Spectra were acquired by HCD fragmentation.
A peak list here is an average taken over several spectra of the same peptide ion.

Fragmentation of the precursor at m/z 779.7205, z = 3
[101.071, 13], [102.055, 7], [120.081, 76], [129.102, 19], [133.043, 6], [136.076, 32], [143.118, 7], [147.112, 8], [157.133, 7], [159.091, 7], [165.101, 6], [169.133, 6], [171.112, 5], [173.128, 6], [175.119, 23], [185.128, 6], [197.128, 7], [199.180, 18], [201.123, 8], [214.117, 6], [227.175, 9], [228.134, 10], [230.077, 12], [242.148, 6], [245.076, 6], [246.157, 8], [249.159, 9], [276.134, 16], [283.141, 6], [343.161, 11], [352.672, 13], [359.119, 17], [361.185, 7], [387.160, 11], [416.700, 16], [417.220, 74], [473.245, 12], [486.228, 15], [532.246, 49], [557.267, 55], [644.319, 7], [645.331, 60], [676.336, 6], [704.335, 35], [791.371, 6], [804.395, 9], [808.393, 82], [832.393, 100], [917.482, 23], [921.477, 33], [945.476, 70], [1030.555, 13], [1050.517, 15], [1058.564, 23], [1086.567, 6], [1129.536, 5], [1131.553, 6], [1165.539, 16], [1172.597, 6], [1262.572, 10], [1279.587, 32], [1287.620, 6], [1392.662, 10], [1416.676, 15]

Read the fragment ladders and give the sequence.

A precursor at m/z 779.7205 with charge 3+ means a neutral mass of 2336.140 Da.

y series, C-terminal end first, starting from the mass of water plus a proton (19.018):
y1 175.119: +156.101 = R
y2 246.157: +71.038 = A
y4 417.220: +171.063 = maybe G + N; order not shown
y5 532.246: +115.026 = D
y6 645.331: +113.085 = L/I
y7 808.393: +163.062 = Y
y8 921.477: +113.084 = L/I
y9 1050.517: +129.040 = E
y10 1165.539: +115.022 = D
y11 1279.587: +114.048 = N
y12 1392.662: +113.075 = L/I
From the end of the y ladder to the whole peptide (MH+): 944.48 = a gap of unknown composition

Reading from the N-terminal end, the b series starts at a proton (1.007):
b 387.160: +386.153 = a gap of unknown composition
b 486.228: +99.068 = V
b 557.267: +71.039 = A
b 704.335: +147.068 = F
b 832.393: +128.058 = Q
b 945.476: +113.083 = L/I
b 1058.564: +113.088 = L/I
b 1172.597: +114.033 = N
b 1287.620: +115.023 = D
b 1416.676: +129.056 = E

So far the sequence reads (386.153 Da)VAFQLLNDELYLD(171.063 Da)AR, with masses in place of the unread parts. I and L are not distinguished.

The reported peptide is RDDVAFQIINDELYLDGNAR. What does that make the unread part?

386.153 = RDD (calculated 386.155)
171.063 = GN (calculated 171.064)
Its calculated mass is 2336.140 Da, and the precursor gives 2336.140.

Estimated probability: 99%
Peak assignments: 175.119 is y1 | 246.157 is y2 | 417.220 is y4 | 532.246 is y5 | 645.331 is y6 | 808.393 is y7 | 921.477 is y8 | 1050.517 is y9 | 1165.539 is y10 | 1279.587 is y11 | 1392.662 is y12 | 387.160 is b3 | 486.228 is b4 | 557.267 is b5 | 704.335 is b6 | 352.672 is b6 2+ | 832.393 is b7 | 416.700 is b7 2+ | 945.476 is b8 | 473.245 is b8 2+ | 1058.564 is b9 | 1172.597 is b10 | 1287.620 is b11 | 644.319 is b11 2+ | 1416.676 is b12 | 791.371 is y7-NH3 | 1262.572 is y11-NH3 | 676.336 is a6 | 804.395 is a7 | 917.482 is a8 | 1030.555 is a9 | 143.118 is internal VA-CO | 171.112 is internal VA | 199.180 is internal II-CO | 227.175 is internal II | 228.134 is internal IN | 230.077 is internal ND | 242.148 is internal QI | 245.076 is internal DE | 276.134 is internal FQ | 343.161 is internal IND | 359.119 is internal NDE | 101.071 is imm. Q | 102.055 is imm. E | 120.081 is imm. F | 136.076 is imm. Y